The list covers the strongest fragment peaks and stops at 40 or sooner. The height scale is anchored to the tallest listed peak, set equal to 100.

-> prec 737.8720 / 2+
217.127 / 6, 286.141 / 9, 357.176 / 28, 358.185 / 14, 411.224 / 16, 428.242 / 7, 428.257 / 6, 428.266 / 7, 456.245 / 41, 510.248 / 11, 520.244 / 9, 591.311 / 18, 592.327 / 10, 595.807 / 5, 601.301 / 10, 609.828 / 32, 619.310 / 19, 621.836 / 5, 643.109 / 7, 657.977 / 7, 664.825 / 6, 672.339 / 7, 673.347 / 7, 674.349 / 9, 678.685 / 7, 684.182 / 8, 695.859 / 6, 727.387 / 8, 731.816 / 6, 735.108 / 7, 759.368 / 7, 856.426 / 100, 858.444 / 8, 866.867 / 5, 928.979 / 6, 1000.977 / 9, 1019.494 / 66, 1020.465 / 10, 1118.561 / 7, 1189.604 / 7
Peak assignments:
| m/z | ion |
|---|---|
| 672.339 | y7 |
| 759.368 | y8 +S |
| 856.426 | y9 +P |
| 1019.494 | y10 +Y |
| 510.248 | y10 2+ |
| 1118.561 | y11 +V |
| 1189.604 | y12 +A |
| 286.141 | b3 +GDI |
| 357.176 | b4 +A |
| 456.245 | b5 +V |
| 619.310 | b6 +Y |
| 601.301 | b12 2+ |
| 591.311 | a6 |
Assignment: GDIAVYPSGNARPTG
Confidence: 99%
Mods: none; Monoisotopic mass: 1473.7212 Da; Precursor mass error: +5.6 ppm; Explained intensity: 59%; Source protein: Hydroxymethylglutaryl-CoA synthase, mitochondrial (Hmgcs2, P54869); Protein positions: 195-209; Protein's organism: Mus musculus; Residues the ladder does not order: G1-I3, G9-R12, P13-G15

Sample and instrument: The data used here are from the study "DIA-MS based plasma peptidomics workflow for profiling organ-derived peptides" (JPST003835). Species: Mus musculus. Sample details: material: liver; extract: endogenous peptide extract. Proteolytic digestion was not part of the sample preparation. Instrument = timsTOF HT.